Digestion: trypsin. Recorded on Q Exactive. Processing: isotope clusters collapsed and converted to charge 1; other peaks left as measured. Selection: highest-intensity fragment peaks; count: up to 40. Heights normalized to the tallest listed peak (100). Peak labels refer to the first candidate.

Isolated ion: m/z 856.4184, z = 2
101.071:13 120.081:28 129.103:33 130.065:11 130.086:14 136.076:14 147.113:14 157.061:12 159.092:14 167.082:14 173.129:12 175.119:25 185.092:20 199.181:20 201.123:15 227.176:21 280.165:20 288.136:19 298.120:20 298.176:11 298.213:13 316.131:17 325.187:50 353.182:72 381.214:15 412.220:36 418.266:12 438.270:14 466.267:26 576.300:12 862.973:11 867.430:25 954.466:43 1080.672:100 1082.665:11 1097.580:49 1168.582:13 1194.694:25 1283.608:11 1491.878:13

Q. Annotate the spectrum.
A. 147.113 -> y1 +K, 381.214 -> y3 +FS, 867.430 -> y8, 954.466 -> y9 +S, 1168.582 -> y11 +TL, 1283.608 -> y12 +D, 316.131 -> b2 +EW, 129.103 -> y1-H2O, 130.086 -> y1-NH3, 576.300 -> y11-NH3++, 298.120 -> b2-H2O, 288.136 -> a2, 120.081 -> immonium F, 159.092 -> immonium W

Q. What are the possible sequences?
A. EWLDTLSGGWSVFSK
Probability correct: 0.99

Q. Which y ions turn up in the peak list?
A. y1, y3, y8, y9, y11 and y12.

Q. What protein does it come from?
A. ADP-ribosylation factor GTPase activating protein 1, putative (Tb11.01.6060, Q381Z1), residues 183 to 197.

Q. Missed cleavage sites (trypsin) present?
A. Missed cleavages: none.

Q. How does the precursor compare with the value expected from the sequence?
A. m/z calculated: 856.4199. Resulting error: -1.8 ppm.